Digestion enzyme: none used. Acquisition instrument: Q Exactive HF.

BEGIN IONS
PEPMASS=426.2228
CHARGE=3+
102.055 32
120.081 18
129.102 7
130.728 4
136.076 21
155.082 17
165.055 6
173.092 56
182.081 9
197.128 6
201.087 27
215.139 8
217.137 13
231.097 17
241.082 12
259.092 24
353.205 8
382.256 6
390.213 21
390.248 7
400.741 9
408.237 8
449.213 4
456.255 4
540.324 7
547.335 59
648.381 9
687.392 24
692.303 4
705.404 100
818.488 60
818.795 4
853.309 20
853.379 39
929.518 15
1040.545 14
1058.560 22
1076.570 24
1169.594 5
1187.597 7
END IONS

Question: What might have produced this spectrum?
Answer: AEEEIGTPRKF (99%)

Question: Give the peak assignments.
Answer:
ion	m/z
Imm-E	102.06
Imm-F	120.08
a2+	173.09
b2+	201.09
internal-EE-CO	231.10
internal-EE-H2O	241.08
internal-EE	259.09
y6++	353.21
internal-PRK	382.26
y7-H2O++	400.74
y4+	547.34
y5+	648.38
y6-H2O+	687.39
y6+	705.40
y7+	818.49
y8-H2O+	929.52
y9-H2O+	1058.56
y9+	1076.57
y10-H2O+	1187.60